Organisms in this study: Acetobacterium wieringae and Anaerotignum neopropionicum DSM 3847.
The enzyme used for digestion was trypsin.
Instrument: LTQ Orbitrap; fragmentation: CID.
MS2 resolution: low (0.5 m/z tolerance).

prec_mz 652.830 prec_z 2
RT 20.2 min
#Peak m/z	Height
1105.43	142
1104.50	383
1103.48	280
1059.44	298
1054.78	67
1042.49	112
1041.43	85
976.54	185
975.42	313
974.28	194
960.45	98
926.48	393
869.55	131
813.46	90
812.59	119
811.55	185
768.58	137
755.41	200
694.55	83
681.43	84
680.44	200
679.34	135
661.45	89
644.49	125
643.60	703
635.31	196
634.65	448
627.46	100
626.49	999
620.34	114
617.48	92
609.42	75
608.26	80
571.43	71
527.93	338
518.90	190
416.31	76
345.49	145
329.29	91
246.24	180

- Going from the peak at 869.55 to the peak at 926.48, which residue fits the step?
  The residue matching the gap of 56.93 is glycine (G), residue mass 57.02.

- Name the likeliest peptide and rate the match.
  * YSQGNEPLAVAR (strong)

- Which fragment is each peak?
  * 246.24 = y2
* 345.49 = y3
* 416.31 = y4
* 527.93 = y10^2+
* 571.43 = y11^2+
* 626.49 = y6
* 627.46 = y6 iso1
* 643.60 = precursor-18^2+
* 661.45 = b6-18
* 679.34 = b6
* 755.41 = y7
* 869.55 = y8
* 926.48 = y9
* 960.45 = b9
* 1041.43 = b10-18
* 1042.49 = b10-17
* 1054.78 = y10
* 1059.44 = b10

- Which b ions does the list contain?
  b6, b9 and b10.

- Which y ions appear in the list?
  y2, y3, y4, y6, y7, y8, y9, y10 and y11.

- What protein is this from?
  Single-stranded DNA-binding protein (ssbA_1, A0A136WI26, Anaerotignum neopropionicum), residues 18 to 29.

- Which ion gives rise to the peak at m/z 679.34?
  m/z 679.34 is assigned as b6, that is, the first 6 residues (YSQGNE), charge 1+.